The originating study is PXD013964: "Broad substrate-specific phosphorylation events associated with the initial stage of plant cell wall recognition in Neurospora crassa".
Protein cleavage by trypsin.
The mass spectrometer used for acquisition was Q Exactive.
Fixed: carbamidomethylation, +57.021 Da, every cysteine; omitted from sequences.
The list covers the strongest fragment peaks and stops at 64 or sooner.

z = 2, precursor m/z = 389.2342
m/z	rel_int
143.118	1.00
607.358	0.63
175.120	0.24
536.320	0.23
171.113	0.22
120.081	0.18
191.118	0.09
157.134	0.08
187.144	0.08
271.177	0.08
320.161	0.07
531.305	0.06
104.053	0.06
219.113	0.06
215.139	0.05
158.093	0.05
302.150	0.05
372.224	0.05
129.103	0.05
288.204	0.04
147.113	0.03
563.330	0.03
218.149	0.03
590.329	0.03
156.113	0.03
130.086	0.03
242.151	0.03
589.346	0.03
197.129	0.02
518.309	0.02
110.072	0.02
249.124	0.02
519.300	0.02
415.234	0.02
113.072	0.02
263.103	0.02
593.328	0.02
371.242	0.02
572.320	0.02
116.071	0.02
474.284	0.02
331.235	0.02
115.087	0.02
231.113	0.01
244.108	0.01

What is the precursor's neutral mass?
By the relation M = (m/z − 1.00728) × 2, M is 776.454 Da.

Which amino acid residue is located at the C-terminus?
R (arginine).

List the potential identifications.
GIAFTIR, very likely

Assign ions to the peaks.
imm(F) (120.081), a2 (143.118), y1-NH3 (158.093), b2 (171.113), y1 (175.120), internal TI-CO (187.144), internal AF-CO (191.118), internal TI-H2O (197.129), internal TI (215.139), internal AF (219.113), internal FT-H2O (231.113), b3 (242.151), internal FT (249.124), y2-NH3 (271.177), y2 (288.204), internal AFT-H2O (302.150), internal AFT (320.161), y3-H2O (371.242), y3-NH3 (372.224), y4-H2O (518.309), y4-NH3 (519.300), y4 (536.320), y5-H2O (589.346), y5-NH3 (590.329), y5 (607.358)

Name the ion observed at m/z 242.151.
m/z: 242.151 | Ion: b3 | Description: the first 3 residues (GIA), charge 1+